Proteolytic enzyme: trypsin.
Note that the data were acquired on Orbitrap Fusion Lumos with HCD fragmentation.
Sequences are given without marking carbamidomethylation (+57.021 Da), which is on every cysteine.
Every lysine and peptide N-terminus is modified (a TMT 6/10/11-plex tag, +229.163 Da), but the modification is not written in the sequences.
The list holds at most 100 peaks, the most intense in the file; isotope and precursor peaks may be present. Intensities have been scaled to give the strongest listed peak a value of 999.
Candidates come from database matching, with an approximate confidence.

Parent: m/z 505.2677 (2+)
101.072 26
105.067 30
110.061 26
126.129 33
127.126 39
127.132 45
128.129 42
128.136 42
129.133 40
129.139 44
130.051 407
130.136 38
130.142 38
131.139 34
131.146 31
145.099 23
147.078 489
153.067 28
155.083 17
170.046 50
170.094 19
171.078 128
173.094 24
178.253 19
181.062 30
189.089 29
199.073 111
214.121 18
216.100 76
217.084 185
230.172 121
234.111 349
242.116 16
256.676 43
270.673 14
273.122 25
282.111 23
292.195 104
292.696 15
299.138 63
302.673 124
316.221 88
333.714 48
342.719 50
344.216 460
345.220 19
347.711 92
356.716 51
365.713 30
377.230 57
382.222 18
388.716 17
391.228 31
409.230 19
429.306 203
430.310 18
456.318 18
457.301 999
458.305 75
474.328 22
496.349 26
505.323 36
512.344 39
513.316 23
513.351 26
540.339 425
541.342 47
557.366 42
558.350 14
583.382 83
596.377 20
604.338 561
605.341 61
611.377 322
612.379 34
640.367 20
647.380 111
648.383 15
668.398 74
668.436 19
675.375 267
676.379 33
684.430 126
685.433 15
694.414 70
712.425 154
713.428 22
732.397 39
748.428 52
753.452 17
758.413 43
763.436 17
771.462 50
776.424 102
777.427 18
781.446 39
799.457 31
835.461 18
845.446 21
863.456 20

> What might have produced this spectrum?
NLM[+15.9949]ATSQ 99%

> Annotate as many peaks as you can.
101.072 is immonium Q; 126.129 is tag reporter; 127.126 is tag reporter; 127.132 is tag reporter; 128.129 is tag reporter; 128.136 is tag reporter; 129.133 is tag reporter; 129.139 is tag reporter; 130.136 is tag reporter; 130.142 is tag reporter; 131.139 is tag reporter; 131.146 is tag reporter; 145.099 is int. AT-CO; 147.078 is y1; 155.083 is int. AT-H2O; 171.078 is int. TS-H2O; 173.094 is int. AT; 189.089 is int. TS; 216.100 is y2-H2O; 217.084 is y2-NH3; 230.172 is cleaved tag; 234.111 is y2; 316.221 is a1; 344.216 is b1; 345.220 is b1 iso1; 429.306 is a2; 430.310 is a2 iso1; 457.301 is b2; 458.305 is b2 iso1; 540.339 is b3-CH4SO; 541.342 is b3-CH4SO iso1; 604.338 is b3; 605.341 is b3 iso1; 611.377 is b4-CH4SO; 612.379 is b4-CH4SO iso1; 647.380 is a4; 648.383 is a4 iso1; 675.375 is b4; 676.379 is b4 iso1; 712.425 is b5-CH4SO; 713.428 is b5-CH4SO iso1; 748.428 is a5; 758.413 is b5-H2O; 776.424 is b5; 777.427 is b5 iso1; 799.457 is b6-CH4SO; 835.461 is a6; 845.446 is b6-H2O; 863.456 is b6

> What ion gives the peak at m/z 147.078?
m/z 147.078 is assigned as y1, that is, the last residue (Q), charge 1+.

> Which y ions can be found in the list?
y1 and y2.